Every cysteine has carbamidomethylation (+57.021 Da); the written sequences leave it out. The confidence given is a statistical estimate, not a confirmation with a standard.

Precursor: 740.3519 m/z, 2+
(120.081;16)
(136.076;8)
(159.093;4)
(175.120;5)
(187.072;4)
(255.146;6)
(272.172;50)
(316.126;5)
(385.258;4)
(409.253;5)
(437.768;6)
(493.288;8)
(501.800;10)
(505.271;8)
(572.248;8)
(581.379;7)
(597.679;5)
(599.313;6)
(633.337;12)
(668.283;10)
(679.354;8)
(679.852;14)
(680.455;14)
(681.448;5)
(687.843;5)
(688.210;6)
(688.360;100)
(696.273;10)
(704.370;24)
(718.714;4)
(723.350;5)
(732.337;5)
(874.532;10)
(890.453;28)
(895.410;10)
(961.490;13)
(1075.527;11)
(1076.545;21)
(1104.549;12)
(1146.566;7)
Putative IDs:
- EGFANAWAQAGTTR, probability 99%
Modified residues: none | Explained intensity: 29% | Measured neutral mass: 1478.689 Da
Peak labels:
imm F 120.081
imm W 159.093
y1 175.120
b2 187.072
b3-H2O 316.126
y5 505.271
b6-H2O 572.248
y6 633.337
y7 704.370
y8 890.453
y9 961.490
y10 1075.527
y11 1146.566

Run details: Digestion of the proteins employed trypsin. The peptide ions were fragmented by HCD; the mass spectrometer was LTQ Orbitrap Elite.